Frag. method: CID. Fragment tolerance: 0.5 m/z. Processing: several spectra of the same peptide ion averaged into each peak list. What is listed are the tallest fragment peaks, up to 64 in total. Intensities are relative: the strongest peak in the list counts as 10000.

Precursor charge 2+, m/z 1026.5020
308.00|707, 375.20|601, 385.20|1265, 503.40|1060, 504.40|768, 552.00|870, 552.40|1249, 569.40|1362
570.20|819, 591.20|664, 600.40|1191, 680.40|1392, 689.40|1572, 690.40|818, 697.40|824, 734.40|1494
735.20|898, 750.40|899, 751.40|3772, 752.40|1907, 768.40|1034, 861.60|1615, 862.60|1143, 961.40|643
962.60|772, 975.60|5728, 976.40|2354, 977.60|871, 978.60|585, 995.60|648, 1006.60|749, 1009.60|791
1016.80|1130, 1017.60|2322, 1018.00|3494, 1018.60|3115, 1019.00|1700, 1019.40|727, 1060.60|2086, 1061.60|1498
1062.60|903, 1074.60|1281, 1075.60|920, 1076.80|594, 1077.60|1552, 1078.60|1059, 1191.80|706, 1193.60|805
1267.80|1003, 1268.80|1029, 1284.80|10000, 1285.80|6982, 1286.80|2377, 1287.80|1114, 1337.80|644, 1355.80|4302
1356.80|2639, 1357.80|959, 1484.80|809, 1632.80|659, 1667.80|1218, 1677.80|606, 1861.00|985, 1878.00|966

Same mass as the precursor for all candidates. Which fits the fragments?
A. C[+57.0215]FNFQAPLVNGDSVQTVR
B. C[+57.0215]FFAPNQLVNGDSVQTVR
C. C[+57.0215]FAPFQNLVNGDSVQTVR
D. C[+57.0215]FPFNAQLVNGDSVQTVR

Candidate A. Number of matched b and y ions: 17 for A, 12 for B, 13 for C and 14 for D.

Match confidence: 99%
Fragment matches: 308.00 is b2 | 375.20 is y3 | 503.40 is y4 | 552.40 is b4-NH3 | 569.40 is b4 | 680.40 is b5-NH3 | 689.40 is y6 | 690.40 is y6 isotope | 697.40 is b5 | 750.40 is b6-H2O | 751.40 is b6-NH3 | 752.40 is b6-NH3 isotope | 768.40 is b6 | 861.60 is y8 | 862.60 is y8 isotope | 961.40 is b8-NH3 | 975.60 is y9 | 976.40 is y9 isotope | 1017.60 is parent-H2O++ | 1060.60 is b9-NH3 | 1061.60 is b9-NH3 isotope | 1074.60 is y10 | 1075.60 is y10 isotope | 1077.60 is b9 | 1078.60 is b9 isotope | 1191.80 is b10 | 1267.80 is y12-NH3 | 1284.80 is y12 | 1285.80 is y12 isotope | 1337.80 is y13-H2O | 1355.80 is y13 | 1356.80 is y13 isotope | 1677.80 is b15 | 1861.00 is b17-NH3 | 1878.00 is b17